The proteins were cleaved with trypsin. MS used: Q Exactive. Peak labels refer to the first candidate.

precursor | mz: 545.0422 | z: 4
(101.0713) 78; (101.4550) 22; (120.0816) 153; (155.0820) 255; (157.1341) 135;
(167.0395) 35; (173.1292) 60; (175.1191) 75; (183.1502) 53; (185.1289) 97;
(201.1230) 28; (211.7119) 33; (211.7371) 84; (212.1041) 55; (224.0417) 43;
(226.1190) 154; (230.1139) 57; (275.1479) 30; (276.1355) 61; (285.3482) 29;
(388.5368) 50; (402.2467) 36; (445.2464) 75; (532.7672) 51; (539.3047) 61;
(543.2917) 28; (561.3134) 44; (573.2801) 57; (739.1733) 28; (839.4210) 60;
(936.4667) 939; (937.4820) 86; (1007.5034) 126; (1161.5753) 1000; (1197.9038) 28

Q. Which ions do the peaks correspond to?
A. 175.1191 = y1 +R | 402.2467 = y3 +QV | 539.3047 = y4 +H | 839.4210 = y7 +GNE | 936.4667 = y8 +P | 1007.5034 = y9 +A | 532.7672 = y10^2 +G | 1161.5753 = y11 +P | 185.1289 = b2 +AL | 543.2917 = b5-18 | 157.1341 = a2 | 155.0820 = internal-PG | 212.1041 = internal-QT-18 | 226.1190 = internal-PGA | 230.1139 = internal-QT | 276.1355 = internal-FQ | 101.0713 = immonium Q | 120.0816 = immonium F

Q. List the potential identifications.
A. ALFQTLTQLPGAPGNEHQVR
How sure: 99%

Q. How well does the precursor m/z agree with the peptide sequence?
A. The expected m/z is 545.0420, making the error +0.4 ppm.